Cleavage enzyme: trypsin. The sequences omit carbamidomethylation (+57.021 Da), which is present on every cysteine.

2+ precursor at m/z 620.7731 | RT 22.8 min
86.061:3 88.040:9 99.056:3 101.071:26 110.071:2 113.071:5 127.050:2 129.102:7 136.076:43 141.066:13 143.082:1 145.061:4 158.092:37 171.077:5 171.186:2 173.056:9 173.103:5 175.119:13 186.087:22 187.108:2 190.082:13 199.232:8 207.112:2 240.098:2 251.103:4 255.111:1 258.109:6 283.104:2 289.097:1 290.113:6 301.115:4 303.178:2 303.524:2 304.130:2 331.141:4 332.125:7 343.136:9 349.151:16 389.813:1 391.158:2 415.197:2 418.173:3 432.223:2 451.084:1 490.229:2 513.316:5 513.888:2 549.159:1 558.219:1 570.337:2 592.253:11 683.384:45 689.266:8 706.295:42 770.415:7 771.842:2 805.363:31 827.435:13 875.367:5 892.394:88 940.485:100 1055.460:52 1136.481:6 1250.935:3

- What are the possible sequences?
  NAYSVNCQER (99%)

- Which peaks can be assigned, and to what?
  892.394 = y(7), 1055.460 = y(8), 136.076 = imm(Y), 706.295 = y(5), 158.092 = a(2), 805.363 = y(6), 101.071 = imm(Q), 186.087 = b(2), 349.151 = b(3), 175.119 = y(1), 592.253 = y(4), 689.266 = y(5)-NH3, 332.125 = b(3)-NH3, 258.109 = QE internal, 875.367 = y(7)-NH3, 331.141 = b(3)-H2O, 251.103 = YS internal, 418.173 = b(4)-H2O, 432.223 = y(3), 240.098 = QE-H2O internal, 187.108 = SV internal, 415.197 = y(3)-NH3, 289.097 = CQ internal

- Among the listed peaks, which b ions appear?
  b2 and b3.